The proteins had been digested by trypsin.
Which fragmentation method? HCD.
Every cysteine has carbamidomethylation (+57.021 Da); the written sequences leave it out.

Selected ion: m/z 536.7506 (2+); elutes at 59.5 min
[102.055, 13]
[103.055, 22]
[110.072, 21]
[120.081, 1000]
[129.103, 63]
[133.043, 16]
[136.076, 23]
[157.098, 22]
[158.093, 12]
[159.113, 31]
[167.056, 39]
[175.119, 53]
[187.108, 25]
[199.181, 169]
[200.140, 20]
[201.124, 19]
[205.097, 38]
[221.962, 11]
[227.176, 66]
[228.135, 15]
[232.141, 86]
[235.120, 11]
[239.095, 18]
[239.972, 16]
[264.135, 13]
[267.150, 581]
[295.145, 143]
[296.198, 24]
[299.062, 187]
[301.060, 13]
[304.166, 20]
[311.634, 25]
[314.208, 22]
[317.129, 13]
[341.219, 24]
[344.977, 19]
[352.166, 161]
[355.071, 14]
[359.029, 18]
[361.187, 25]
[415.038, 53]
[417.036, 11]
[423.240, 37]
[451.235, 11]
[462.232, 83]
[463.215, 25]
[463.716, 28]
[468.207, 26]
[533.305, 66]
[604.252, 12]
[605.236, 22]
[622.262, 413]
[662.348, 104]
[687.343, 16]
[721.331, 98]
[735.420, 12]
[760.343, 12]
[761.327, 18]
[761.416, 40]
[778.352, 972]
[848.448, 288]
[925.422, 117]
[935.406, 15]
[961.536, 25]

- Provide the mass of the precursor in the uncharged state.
  1071.487 Da; that is (m/z − 1.00728) times 2.

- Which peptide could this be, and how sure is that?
  FFGVCTEGR - 99%

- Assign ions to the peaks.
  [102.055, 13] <Imm-E>
[103.055, 22] <unknown>
[110.072, 21] <unknown>
[120.081, 1000] <Imm-F>
[129.103, 63] <internal-GV-CO>
[133.043, 16] <Imm-C(cam)>
[136.076, 23] <unknown>
[157.098, 22] <internal-GV>
[158.093, 12] <y1-NH3>
[159.113, 31] <unknown>
[167.056, 39] <unknown>
[175.119, 53] <y1>
[187.108, 25] <unknown>
[199.181, 169] <unknown>
[200.140, 20] <unknown>
[201.124, 19] <unknown>
[205.097, 38] <internal-FG>
[221.962, 11] <unknown>
[227.176, 66] <unknown>
[228.135, 15] <unknown>
[232.141, 86] <y2>
[235.120, 11] <unknown>
[239.095, 18] <unknown>
[239.972, 16] <unknown>
[264.135, 13] <unknown>
[267.150, 581] <a2>
[295.145, 143] <b2>
[296.198, 24] <unknown>
[299.062, 187] <unknown>
[301.060, 13] <unknown>
[304.166, 20] <internal-FGV>
[311.634, 25] <y5 2+>
[314.208, 22] <unknown>
[317.129, 13] <internal-GVC>
[341.219, 24] <unknown>
[344.977, 19] <unknown>
[352.166, 161] <b3>
[355.071, 14] <unknown>
[359.029, 18] <unknown>
[361.187, 25] <y3>
[415.038, 53] <unknown>
[417.036, 11] <unknown>
[423.240, 37] <a4>
[451.235, 11] <b4>
[462.232, 83] <y4>
[463.215, 25] <y8 2+>
[463.716, 28] <y8 2+ iso1>
[468.207, 26] <unknown>
[533.305, 66] <unknown>
[604.252, 12] <y5-H2O>
[605.236, 22] <y5-NH3>
[622.262, 413] <y5>
[662.348, 104] <unknown>
[687.343, 16] <unknown>
[721.331, 98] <y6>
[735.420, 12] <unknown>
[760.343, 12] <y7-H2O>
[761.327, 18] <y7-NH3>
[761.416, 40] <unknown>
[778.352, 972] <y7>
[848.448, 288] <unknown>
[925.422, 117] <y8>
[935.406, 15] <unknown>
[961.536, 25] <unknown>

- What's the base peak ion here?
  Identity of m/z 120.081: Imm-F - the immonium ion of phenylalanine.

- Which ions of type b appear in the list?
  b2, b3 and b4.